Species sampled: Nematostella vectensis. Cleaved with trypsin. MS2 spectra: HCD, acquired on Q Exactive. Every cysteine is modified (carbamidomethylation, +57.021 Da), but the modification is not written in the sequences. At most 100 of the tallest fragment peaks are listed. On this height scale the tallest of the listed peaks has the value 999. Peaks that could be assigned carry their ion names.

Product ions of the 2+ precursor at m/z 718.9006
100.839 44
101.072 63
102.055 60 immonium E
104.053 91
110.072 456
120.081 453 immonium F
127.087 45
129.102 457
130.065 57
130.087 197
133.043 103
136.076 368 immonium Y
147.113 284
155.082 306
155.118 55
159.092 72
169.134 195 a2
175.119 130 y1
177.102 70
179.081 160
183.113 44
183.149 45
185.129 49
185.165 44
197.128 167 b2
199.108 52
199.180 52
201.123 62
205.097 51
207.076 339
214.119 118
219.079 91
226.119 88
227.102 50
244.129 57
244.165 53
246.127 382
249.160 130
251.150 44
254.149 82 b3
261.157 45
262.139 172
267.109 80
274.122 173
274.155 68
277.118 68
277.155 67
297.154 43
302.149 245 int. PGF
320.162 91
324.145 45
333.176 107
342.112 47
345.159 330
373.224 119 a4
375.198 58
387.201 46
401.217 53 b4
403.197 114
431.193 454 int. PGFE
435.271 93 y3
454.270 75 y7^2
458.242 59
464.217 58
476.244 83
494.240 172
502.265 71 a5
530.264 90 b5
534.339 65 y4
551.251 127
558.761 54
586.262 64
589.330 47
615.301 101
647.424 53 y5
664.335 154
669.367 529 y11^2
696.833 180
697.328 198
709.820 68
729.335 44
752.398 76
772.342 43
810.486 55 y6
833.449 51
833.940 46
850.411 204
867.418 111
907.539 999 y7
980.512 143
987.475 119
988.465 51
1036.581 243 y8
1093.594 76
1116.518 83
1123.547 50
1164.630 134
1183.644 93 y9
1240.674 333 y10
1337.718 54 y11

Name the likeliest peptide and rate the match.
  VPGFEPYLVFLR [99%]
Likely co-fragmented peptide: CLALLDYLTNNK, charge 2, m/z 719.37; its peaks: 147.113 = y1, 261.157 = y2, 274.122 = b2, 345.159 = b3, 375.198 = y3, 458.242 = b4, 476.244 = y4, 589.330 = y5, 752.398 = y6, 867.418 = y7, 1093.594 = y9, 1164.630 = y10